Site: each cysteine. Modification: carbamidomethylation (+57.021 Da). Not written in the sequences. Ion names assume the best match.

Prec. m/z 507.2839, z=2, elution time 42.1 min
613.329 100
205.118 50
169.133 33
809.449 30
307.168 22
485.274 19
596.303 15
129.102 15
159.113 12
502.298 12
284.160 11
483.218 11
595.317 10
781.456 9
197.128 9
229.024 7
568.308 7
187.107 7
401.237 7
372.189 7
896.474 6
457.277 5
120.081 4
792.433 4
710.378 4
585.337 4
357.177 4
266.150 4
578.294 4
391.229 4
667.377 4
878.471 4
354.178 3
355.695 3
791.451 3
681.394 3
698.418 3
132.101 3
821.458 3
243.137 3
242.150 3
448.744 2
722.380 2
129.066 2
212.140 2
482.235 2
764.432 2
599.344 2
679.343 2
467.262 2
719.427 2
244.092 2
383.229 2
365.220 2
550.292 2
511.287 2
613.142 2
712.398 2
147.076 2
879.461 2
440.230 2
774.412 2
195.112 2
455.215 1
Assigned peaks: y2 (205.118) | y4 (401.237) | b4 (372.189) | b5 (485.274) | b5++ (243.137) | b6 (613.329) | b6++ (307.168) | b7 (710.378) | b7++ (355.695) | b8 (809.449) | b9 (896.474) | b9++ (448.744) | y2-H2O (187.107) | y4-H2O (383.229) | y5-H2O (511.287) | b4-H2O (354.178) | b5-H2O (467.262) | b6-H2O (595.317) | b6-NH3 (596.303) | b8-NH3 (792.433) | b9-H2O (878.471) | b9-NH3 (879.461) | b9-NH3++ (440.230) | a5 (457.277) | a6 (585.337) | a8 (781.456) | int. PV-CO (169.133) | int. PV (197.128) | int. IQ (242.150) | int. GGE (244.092) | int. PVS-H2O (266.150) | int. PVS (284.160) | int. GGEI (357.177)
Possible sequences:
* KGGEIQPVSV [0.99]
Calculated mass: 1012.5553 Da | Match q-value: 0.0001 | Measured neutral mass: 1012.553 Da | Stretches of unproven order: K1-E4

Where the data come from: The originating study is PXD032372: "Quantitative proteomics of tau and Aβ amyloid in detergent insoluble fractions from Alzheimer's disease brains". Material from Homo sapiens was analysed. Digestion enzyme: Lys-N. Measured on Orbitrap Eclipse (HCD).